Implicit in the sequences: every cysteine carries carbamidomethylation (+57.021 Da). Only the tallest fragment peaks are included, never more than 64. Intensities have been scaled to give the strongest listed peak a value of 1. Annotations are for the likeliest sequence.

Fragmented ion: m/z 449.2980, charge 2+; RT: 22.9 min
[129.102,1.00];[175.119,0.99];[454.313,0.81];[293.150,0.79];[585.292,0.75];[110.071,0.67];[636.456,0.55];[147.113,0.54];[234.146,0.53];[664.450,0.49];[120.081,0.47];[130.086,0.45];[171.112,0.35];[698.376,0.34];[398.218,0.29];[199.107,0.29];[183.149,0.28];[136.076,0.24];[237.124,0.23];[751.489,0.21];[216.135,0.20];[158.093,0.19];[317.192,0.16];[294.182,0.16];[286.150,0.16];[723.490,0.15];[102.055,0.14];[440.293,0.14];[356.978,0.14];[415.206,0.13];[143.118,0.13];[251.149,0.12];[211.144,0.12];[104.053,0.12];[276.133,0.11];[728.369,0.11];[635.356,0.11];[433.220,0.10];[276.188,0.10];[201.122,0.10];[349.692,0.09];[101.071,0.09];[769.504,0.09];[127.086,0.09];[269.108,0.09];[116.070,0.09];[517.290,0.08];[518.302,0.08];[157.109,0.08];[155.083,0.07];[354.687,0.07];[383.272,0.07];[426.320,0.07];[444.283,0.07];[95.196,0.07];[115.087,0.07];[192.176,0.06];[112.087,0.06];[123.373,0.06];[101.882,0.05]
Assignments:
- 129.10: y1-H2O
- 454.31: b4
- 636.46: a6
- 147.11: y1
- 234.15: y2
- 664.45: b6
- 130.09: y1-NH3
- 751.49: b7
- 216.14: y2-H2O
- 723.49: y7-H2O
- 440.29: parent-H2O²⁺
- 276.19: b5²⁺
- 383.27: b3
- 426.32: a4
- 444.28: y4
- 112.09: immonium R-NH3
Likeliest peptide: RLIAPLSK
Confidence: very strong, 98%
PTMs: none
Theoretical neutral mass: 896.5807 Da
Error: +0.8 ppm
Share of listed intensity explained: 37%

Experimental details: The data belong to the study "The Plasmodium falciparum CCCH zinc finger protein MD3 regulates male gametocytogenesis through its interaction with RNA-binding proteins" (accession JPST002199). Sample details: organism: Plasmodium falciparum. The peptides result from digestion with trypsin. The technique used to fragment the peptides was HCD.